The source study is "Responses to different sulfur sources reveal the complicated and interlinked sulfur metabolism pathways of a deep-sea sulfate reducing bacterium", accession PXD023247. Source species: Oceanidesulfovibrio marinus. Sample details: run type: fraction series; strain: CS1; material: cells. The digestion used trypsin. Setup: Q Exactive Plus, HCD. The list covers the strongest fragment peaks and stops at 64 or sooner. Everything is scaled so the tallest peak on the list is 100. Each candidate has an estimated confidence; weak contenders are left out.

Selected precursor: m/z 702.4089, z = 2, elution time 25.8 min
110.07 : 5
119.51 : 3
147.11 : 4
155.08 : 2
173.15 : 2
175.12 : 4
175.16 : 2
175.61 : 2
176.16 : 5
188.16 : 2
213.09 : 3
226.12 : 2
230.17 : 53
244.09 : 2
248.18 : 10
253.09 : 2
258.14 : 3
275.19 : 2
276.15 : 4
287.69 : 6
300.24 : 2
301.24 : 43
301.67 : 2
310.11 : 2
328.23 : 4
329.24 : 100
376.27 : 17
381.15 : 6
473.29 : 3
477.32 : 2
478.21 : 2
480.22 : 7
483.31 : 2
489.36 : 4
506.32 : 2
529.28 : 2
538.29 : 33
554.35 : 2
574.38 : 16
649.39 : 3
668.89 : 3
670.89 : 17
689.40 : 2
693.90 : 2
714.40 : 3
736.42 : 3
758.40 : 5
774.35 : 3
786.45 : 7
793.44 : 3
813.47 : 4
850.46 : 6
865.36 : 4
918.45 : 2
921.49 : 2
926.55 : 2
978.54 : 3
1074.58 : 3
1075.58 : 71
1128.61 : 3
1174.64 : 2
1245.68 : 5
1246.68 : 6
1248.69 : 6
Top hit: [TMT6plex]-VPGAGGSC[Carbamidomethyl]LK[TMT6plex]
Certainty: high
Formula: C55[13C]8H108N14[15N]2O17S
Calculated monoisotopic mass: 1402.8008 Da
Share of listed intensity explained: 65%
Cleavages seen: 8 of 9
Annotation: [(376.27, "y1"), (489.36, "y2"), (649.39, "y3"), (736.42, "y4"), (793.44, "y5"), (850.46, "y6"), (1075.58, "y9"), (538.29, "y9 2+"), (329.24, "b1"), (483.31, "b3"), (554.35, "b4"), (529.28, "y9-H2O 2+"), (301.24, "a1"), (693.90, "prec-NH3 2+"), (155.08, "internal PG"), (226.12, "internal PGA"), (230.17, "intact tag")]